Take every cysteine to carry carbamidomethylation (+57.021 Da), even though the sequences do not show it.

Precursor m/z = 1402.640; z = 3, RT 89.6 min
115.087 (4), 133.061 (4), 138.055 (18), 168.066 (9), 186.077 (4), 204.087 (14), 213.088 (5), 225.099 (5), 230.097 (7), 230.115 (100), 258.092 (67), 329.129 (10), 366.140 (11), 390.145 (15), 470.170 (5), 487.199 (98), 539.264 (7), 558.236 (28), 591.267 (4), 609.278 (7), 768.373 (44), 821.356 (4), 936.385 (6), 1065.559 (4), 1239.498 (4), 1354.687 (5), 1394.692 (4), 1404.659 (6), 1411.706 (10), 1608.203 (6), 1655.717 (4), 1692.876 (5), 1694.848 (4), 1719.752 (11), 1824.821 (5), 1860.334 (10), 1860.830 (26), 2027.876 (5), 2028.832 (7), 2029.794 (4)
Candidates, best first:
- SHPWTPDDSTDTNGSDNSIPMAYLTLDHQLQPLAPCPN, probability 90%
PTMs: only the fixed ones | Intensity explained: 80% | Measured neutral mass: 4204.898 Da | Residues the ladder does not order: S1-H2, P3-T5, P6-D7, S9-D11, T12-L30, P32-L33
Assignments: y1 (133.06), y2-NH3 (213.09), b2 (225.10), internal PC-CO (230.10), y2 (230.12), internal PC (258.09), internal APC (329.13), y3 (390.15), y4-NH3 (470.17), y4 (487.20), internal PLAPC (539.26), y5 (558.24), b5-H2O (591.27), b5 (609.28), y7 (768.37), b7 (821.36), b8 (936.39), b11 (1239.50), b30++ (1655.72), b31++ (1719.75), b33++ (1824.82), b34++ (1860.33), b34++ 13C (1860.83)

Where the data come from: Material from Homo sapiens was analysed. The sample: extract: whole proteome; method: triplex SILAC (light/medium/heavy), basic reversed-phase fractionation, Q Exactive; silac mix: light DMSO, medium lenalidomide 1 uM, heavy lenalidomide 10 uM; fraction: 13. Fragmentation method: HCD.